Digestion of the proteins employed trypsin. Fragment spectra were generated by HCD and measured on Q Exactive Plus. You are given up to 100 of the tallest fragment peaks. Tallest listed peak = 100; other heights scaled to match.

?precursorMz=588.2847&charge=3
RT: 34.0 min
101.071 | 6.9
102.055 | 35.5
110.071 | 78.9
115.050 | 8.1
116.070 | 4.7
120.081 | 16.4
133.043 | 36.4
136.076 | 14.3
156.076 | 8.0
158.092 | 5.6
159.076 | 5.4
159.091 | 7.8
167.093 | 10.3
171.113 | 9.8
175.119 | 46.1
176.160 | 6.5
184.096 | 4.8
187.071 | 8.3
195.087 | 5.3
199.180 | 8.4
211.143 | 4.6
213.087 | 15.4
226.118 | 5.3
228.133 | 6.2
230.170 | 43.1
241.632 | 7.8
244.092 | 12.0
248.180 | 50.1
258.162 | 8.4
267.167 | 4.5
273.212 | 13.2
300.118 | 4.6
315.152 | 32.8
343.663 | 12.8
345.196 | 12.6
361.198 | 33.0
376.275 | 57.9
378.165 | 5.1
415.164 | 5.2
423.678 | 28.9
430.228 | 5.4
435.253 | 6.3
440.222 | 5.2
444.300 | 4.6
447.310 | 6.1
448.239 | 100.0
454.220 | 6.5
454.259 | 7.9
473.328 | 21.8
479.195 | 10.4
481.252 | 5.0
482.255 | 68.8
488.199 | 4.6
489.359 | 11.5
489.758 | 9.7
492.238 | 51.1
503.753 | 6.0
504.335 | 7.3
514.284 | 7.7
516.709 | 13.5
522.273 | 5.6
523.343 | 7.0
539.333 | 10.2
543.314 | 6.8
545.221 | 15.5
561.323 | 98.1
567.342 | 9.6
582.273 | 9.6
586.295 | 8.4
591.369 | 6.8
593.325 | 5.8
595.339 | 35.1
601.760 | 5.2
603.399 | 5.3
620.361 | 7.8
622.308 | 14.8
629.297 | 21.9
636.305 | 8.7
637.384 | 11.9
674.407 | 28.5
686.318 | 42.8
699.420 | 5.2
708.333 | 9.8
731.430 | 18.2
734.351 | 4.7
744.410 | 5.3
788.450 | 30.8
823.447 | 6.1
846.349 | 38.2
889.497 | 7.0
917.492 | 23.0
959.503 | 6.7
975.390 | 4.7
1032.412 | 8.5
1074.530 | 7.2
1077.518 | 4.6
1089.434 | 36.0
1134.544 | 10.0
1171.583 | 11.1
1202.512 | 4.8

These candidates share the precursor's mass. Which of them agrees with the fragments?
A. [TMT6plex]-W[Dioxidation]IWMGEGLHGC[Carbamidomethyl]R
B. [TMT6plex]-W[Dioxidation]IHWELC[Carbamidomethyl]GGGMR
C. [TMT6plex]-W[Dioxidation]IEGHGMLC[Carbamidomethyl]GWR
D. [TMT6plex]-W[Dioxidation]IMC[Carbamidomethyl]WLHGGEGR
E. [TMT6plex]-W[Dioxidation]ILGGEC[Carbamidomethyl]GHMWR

The answer is E. A count of matched b and y ions gives 5 for A, 5 for B, 6 for C, 5 for D and 26 for E.

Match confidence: fairly confident, 90%
Annotation:
102.055 → imm E
110.071 → imm H
115.050 → internal GG
133.043 → imm C(cam)
158.092 → y1-NH3
159.076 → internal GE-CO
159.091 → imm W
167.093 → internal GH-CO
171.113 → internal LG
175.119 → y1
187.071 → internal GE
195.087 → internal GH
228.133 → internal LGG
230.170 → cleaved tag
244.092 → internal GGE
315.152 → y4²⁺
343.663 → y5²⁺
361.198 → y2
415.164 → y6-NH3²⁺
423.678 → y6²⁺
448.239 → b1
479.195 → y7-H2O²⁺
488.199 → y7²⁺
492.238 → y3
516.709 → y8²⁺
543.314 → b2-H2O
545.221 → y9²⁺
561.323 → b2
582.273 → parent-H2O³⁺
601.760 → y10²⁺
629.297 → y4
636.305 → b9²⁺
674.407 → b3
686.318 → y5
731.430 → b4
788.450 → b5
846.349 → y6
889.497 → a6
917.492 → b6
975.390 → y7
1032.412 → y8
1077.518 → b7
1089.434 → y9
1134.544 → b8
1202.512 → y10